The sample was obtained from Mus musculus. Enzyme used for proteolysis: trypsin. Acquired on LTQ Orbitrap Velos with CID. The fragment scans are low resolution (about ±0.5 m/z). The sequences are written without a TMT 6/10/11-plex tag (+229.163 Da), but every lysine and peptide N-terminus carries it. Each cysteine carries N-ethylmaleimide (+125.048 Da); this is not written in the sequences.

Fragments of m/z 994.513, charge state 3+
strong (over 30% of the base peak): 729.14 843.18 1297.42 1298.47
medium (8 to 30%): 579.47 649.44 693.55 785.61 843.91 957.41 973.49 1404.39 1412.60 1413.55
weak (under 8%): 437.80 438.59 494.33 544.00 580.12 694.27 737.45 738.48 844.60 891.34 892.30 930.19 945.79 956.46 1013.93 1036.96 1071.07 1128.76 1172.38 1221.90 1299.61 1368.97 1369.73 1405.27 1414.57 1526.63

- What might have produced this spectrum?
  {"TLPPVHLVACALDPMLDDSVM[+15.9949]FAR": "confident"}

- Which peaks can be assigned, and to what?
  - y8, 956.46
- y11, 1297.42
- y11^2, 649.44
- y12, 1412.60
- b5, 737.45
- b6^2, 437.80
- b7^2, 494.33
- b8^2, 544.00
- b9^2, 579.47
- b10^2, 693.55
- b11^2, 729.14
- b12^2, 785.61
- b13^2, 843.18
- b14^2, 891.34
- b15^2, 957.41
- b17^2, 1071.07
- b18^2, 1128.76
- b20^2, 1221.90
- b22^2, 1368.97
- b23^2, 1404.39
- y11 isotope, 1298.47
- y12 isotope, 1413.55

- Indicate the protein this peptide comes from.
  Hormone-sensitive lipase (Lipe, P54310), residues 682 to 705.